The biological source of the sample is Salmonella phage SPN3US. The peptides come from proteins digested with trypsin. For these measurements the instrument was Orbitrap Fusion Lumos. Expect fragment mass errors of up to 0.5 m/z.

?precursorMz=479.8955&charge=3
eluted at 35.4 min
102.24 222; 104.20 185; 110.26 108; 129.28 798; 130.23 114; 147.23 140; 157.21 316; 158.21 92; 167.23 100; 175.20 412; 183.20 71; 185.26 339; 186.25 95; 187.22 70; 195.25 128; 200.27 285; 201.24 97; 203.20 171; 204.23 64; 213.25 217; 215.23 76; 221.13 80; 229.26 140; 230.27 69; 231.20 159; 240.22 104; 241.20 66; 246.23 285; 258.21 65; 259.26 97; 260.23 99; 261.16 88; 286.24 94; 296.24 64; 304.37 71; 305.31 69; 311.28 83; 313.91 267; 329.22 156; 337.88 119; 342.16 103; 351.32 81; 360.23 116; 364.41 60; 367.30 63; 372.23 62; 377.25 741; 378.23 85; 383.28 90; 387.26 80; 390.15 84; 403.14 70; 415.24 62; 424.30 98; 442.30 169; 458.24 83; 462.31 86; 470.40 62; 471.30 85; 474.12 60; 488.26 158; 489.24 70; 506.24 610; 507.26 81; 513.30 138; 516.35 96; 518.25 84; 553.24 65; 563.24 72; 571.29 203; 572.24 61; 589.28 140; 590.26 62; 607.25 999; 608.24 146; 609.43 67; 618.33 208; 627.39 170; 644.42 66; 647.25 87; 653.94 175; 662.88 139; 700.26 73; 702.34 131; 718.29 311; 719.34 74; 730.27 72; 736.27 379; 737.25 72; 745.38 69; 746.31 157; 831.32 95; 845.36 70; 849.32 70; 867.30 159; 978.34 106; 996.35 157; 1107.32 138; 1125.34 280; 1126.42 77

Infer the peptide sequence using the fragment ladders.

With m/z 479.8955 and charge 3+, the precursor has a neutral mass of 1436.665 Da.

Reading from the C-terminal end, the y series starts at water plus a proton (19.018):
y1 175.20: +156.18 = R
y2 246.23: +71.03 = A
y3 377.25: +131.02 = M
y4 506.24: +128.99 = E
y5 607.25: +101.01 = T
y6 736.27: +129.02 = E
y7 867.30: +131.03 = M
y8 996.35: +129.05 = E
y9 1125.34: +128.99 = E
Remainder from the last y ion to MH+: 312.33 = possibly R + R

Series: b; read from: N-terminus; start: a proton (1.007):
b2 185.26: +184.25 = possibly A + L/I, or P + S (order not shown)
b4 442.30: +257.04 = possibly A + W, or C(+57.02) + P, or E + K/Q, or R + T (order not shown)
b5 571.29: +128.99 = E
b6 702.34: +131.05 = M
b7 831.32: +128.98 = E

Between the cleavages of b 185.26 and y 1125.34, by the precursor mass: 128.08 = K/Q

Reading, N- to C-terminus: [184.25 Da](K/Q)EEMETEMAR (unresolved stretches are given as masses).

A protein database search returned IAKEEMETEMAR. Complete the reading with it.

IA accounts for the 184.25 gap (calc. 184.121).
The whole peptide comes to 1436.664 Da, against 1436.665 measured.

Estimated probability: 99%
Fragment matches: imm. M at 104.20; y_1 at 175.20; b_2 at 185.26; y_2 at 246.23; b_5^2+ at 286.24; b_3-NH3 at 296.24; y_5^2+ at 304.37; y_3 at 377.25; y_3 13C at 378.23; b_4-H2O at 424.30; b_4 at 442.30; precursor-H2O^3+ at 474.12; y_4-H2O at 488.26; y_4 at 506.24; y_4 13C at 507.26; b_5-H2O at 553.24; y_9^2+ at 563.24; b_5 at 571.29; b_5 13C at 572.24; y_5-H2O at 589.28; y_5 at 607.25; y_5 13C at 608.24; y_10^2+ at 627.39; y_11^2+ at 662.88; b_6 at 702.34; y_6 at 736.27; y_6 13C at 737.25; b_7 at 831.32; y_7-H2O at 849.32; y_7 at 867.30; y_8 at 996.35; y_9 at 1125.34; y_9 13C at 1126.42